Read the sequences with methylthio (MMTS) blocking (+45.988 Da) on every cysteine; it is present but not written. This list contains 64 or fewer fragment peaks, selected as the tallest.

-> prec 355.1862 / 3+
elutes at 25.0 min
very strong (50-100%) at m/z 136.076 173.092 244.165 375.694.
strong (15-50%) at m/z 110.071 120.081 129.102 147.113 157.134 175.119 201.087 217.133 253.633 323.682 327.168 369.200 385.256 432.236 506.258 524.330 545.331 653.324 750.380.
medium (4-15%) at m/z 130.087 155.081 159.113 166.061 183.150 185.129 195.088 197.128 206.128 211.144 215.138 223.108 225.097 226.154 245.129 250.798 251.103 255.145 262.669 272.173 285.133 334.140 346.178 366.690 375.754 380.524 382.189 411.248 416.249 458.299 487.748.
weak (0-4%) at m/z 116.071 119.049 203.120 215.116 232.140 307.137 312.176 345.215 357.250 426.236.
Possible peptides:
1. AELPFHGHR | 0.99
Modified residues: none; Chemical formula: C48H70N16O12; Calculated monoisotopic mass: 1062.5359 Da; Matched intensity: 51%; Bond coverage: 7 of 8; From protein: Haloacid dehalogenase-like hydrolase domain-containing 5 (Hdhd5, A0A8I6A520); Residues: 379-387; Protein's organism: Rattus norvegicus; Residues whose order the peaks leave open: A1-E2
Assignments:
* 110.071 = imm(H)
* 120.081 = imm(F)
* 173.092 = a2
* 175.119 = y1
* 183.150 = int LP-28
* 195.088 = int HG
* 201.087 = b2
* 211.144 = int LP
* 217.133 = int PF-28
* 245.129 = int PF
* 250.798 = y6^3
* 253.633 = y4^2
* 285.133 = int FH
* 312.176 = y2
* 327.168 = y5^2
* 369.200 = y3
* 375.694 = y6^2
* 382.189 = int PFH
* 432.236 = y7^2
* 487.748 = y8-18^2
* 506.258 = y4
* 653.324 = y5
* 750.380 = y6

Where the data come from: Organism(s): Rattus norvegicus. Experimental condition: strain: BXH6 recombinant inbred; material: liver; genotype: Tuft1 nonsense mutant. The peptides result from digestion with trypsin. Setup: Orbitrap Exploris 480, HCD.